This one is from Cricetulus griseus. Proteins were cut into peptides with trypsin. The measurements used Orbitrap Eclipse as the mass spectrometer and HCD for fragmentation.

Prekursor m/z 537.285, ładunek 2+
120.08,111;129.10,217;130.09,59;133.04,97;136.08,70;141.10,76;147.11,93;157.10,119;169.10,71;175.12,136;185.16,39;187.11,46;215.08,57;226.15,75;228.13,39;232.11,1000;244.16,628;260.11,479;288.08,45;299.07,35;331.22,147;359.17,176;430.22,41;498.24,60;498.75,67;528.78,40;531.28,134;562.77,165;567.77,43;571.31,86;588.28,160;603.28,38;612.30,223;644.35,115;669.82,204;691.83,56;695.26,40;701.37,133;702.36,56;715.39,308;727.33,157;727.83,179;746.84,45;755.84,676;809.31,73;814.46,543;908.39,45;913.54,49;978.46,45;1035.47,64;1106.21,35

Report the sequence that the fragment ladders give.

The precursor, m/z 537.285 with charge state 2+, has neutral mass 1072.555 Da.

y ions: C-terminus first, starting mass water plus a proton (19.018):
y1 147.11: +128.09 = K
y2 244.16: +97.05 = P
y 531.28: +287.12 = maybe T + W; order not shown
y 644.35: +113.07 = L/I
y 814.46: +170.11 = maybe A + V, or G + L/I; order not shown
y 913.54: +99.08 = V
From: last y ion; to: whole peptide (MH+); difference: 160.02 = C(+57.02)

b series, reading in from the N-terminus, initial value a proton (1.007):
b2 260.11: +259.10 = maybe C(+57.02) + V, or M + Q; order not shown
b3 359.17: +99.06 = V
b4 430.22: +71.05 = A

Together the steps give C[Carbamidomethyl]VVAL[287.12 Da]PK, with each open stretch written as its mass. L = Leu or Ile.

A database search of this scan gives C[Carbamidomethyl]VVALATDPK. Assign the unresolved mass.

- ATD: calculated 287.112, observed 287.12
Calculated mass 1072.559 Da; observed 1072.555 Da.

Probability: 99%
Assignments: 129.10 (y1-H2O+), 130.09 (y1-NH3+), 133.04 (a1+), 147.11 (y1+), 226.15 (y2-H2O+), 232.11 (a2+), 244.16 (y2+), 260.11 (b2+), 359.17 (b3+), 430.22 (b4+), 528.78 (p-NH3++), 531.28 (y5+), 644.35 (y6+), 814.46 (y8+), 913.54 (y9+)